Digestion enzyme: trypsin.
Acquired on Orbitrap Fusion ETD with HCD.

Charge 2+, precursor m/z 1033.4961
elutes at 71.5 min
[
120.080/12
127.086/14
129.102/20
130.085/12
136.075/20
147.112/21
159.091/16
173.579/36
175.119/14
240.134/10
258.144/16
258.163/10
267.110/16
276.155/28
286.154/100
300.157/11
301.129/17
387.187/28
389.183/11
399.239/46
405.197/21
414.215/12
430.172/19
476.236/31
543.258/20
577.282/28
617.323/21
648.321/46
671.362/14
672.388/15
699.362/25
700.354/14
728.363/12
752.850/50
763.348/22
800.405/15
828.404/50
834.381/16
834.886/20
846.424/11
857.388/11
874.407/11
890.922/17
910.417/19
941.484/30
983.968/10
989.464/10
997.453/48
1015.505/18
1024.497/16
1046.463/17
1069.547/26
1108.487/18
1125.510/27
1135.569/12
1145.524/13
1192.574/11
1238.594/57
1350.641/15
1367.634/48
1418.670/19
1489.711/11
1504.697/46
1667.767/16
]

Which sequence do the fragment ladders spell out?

Precursor neutral mass is 2064.978 Da (m/z 1033.4961, charge state 2+).

For the y series, read from the C-terminus and start from water plus a proton (19.018):
y1 147.112: +128.094 = K
y2 276.155: +129.043 = E
y3 405.197: +129.042 = E
y4 476.236: +71.039 = A
y5 577.282: +101.046 = T
y6 648.321: +71.039 = A
y7 763.348: +115.027 = D
y8 910.417: +147.069 = F
y9 997.453: +87.036 = S
y10 1125.510: +128.057 = Q
y11 1238.594: +113.084 = L/I
y12 1367.634: +129.040 = E
y13 1504.697: +137.063 = H
y14 1667.767: +163.070 = Y
Between the last y ion and the whole peptide (MH+): 398.22 = residues not identified by this step

The b series goes from the N-terminus, and its starting value is a proton (1.007):
b2 286.154: +285.147 = a mass that would fit E + R, or V + W
b3 399.239: +113.085 = L/I
b5 699.362: +300.123 = a mass that would fit H + Y, or N + W
b6 828.404: +129.042 = E
b7 941.484: +113.080 = L/I
b8 1069.547: +128.063 = Q
b ion 1418.670: +349.123 = a mass that would fit W + Y
b ion 1489.711: +71.041 = A

That gives <gap 285.147>LYHELQSFDATAEEK; these steps do not settle the rest. Read L as L or I.

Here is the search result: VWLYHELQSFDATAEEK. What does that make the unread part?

Gap 285.147 -> VW (285.148)
Total: 2064.979 Da calculated, 2064.978 Da from the precursor.

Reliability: 0.99
Peak assignments: imm(F) at 120.080 | y1-H2O at 129.102 | y1-NH3 at 130.085 | imm(Y) at 136.075 | y1 at 147.112 | imm(W) at 159.091 | y2-H2O at 258.144 | a2 at 258.163 | internal HE at 267.110 | y2 at 276.155 | b2 at 286.154 | internal YH at 301.129 | y3-H2O at 387.187 | b3 at 399.239 | y3 at 405.197 | internal LYH at 414.215 | internal YHE at 430.172 | y4 at 476.236 | internal LYHE at 543.258 | y5 at 577.282 | y6 at 648.321 | a5 at 671.362 | b5 at 699.362 | y13^2 at 752.850 | y7 at 763.348 | a6 at 800.405 | b6 at 828.404 | y14^2 at 834.381 | y14^2 13C at 834.886 | y15^2 at 890.922 | y8 at 910.417 | b7 at 941.484 | y16^2 at 983.968 | y9 at 997.453 | p-H2O^2 at 1024.497 | b8 at 1069.547 | y10-NH3 at 1108.487 | y10 at 1125.510 | y11 at 1238.594 | y12 at 1367.634 | b11 at 1418.670 | b12 at 1489.711 | y13 at 1504.697 | y14 at 1667.767